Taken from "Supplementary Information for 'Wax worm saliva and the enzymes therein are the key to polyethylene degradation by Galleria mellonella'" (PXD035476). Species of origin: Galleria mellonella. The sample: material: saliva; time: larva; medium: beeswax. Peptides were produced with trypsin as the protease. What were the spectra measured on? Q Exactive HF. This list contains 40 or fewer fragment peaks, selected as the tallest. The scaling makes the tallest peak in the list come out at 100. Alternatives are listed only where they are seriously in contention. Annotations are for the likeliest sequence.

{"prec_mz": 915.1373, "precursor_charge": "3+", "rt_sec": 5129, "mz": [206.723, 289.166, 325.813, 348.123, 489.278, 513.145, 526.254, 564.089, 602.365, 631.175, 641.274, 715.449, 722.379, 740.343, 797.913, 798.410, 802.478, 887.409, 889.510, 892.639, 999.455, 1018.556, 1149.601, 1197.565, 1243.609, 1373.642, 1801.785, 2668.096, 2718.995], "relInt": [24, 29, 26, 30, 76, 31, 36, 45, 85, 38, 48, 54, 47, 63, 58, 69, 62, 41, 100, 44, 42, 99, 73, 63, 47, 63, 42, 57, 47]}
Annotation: [(889.510, "y8"), (1018.556, "y9"), (602.365, "y5"), (489.278, "y4"), (1149.601, "y10"), (1197.565, "b11"), (802.478, "y7"), (715.449, "y6"), (348.123, "MES internal"), (289.166, "y2")]
Top hit: VPLNEETGIDELGNLMESSILSLNR
Estimated probability: 90%
Molecular formula: C116H195N31O43S
Explained intensity: 44%
Bonds covered: 9 of 24
Neutral mass: 2742.390 Da
Order taken from the database: V1-E11, L12-L15, S22-L23, N24-R25